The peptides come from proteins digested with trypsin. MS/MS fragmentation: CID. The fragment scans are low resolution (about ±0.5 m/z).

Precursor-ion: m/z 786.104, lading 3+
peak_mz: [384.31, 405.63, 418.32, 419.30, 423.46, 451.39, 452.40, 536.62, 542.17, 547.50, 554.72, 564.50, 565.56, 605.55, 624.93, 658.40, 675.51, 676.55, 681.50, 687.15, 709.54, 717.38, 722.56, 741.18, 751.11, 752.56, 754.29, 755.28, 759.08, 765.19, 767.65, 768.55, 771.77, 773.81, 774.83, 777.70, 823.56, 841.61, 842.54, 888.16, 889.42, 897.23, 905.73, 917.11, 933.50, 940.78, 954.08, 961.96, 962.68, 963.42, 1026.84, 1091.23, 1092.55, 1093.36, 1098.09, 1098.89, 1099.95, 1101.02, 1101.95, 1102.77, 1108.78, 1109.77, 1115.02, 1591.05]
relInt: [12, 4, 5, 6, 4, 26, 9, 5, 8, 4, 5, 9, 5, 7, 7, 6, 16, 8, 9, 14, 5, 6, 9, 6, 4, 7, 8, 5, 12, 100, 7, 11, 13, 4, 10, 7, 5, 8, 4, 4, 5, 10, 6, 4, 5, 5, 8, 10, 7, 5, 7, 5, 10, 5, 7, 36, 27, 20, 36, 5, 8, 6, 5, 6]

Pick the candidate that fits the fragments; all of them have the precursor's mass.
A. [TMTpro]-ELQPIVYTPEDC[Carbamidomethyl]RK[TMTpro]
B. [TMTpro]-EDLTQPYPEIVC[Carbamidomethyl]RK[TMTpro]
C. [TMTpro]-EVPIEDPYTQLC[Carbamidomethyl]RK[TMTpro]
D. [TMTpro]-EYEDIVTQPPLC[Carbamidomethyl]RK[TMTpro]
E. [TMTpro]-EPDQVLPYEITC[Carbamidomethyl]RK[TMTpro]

A = [TMTpro]-ELQPIVYTPEDC[Carbamidomethyl]RK[TMTpro].

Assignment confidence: confident
Assignments: 451.39: y1 | 675.51: b3 | 687.15: y8^2 | 384.31: y3^2 | 961.96: y13^2 | 452.40: y1 M+1 | 841.61: y11^2 | 1108.78: y6 | 676.55: b3 M+1 | 624.93: b8^2 | 605.55: y7^2 | 767.65: y3 | 1109.77: y6 M+1 | 658.40: b3-NH3 | 905.73: y12^2 | 547.50: b2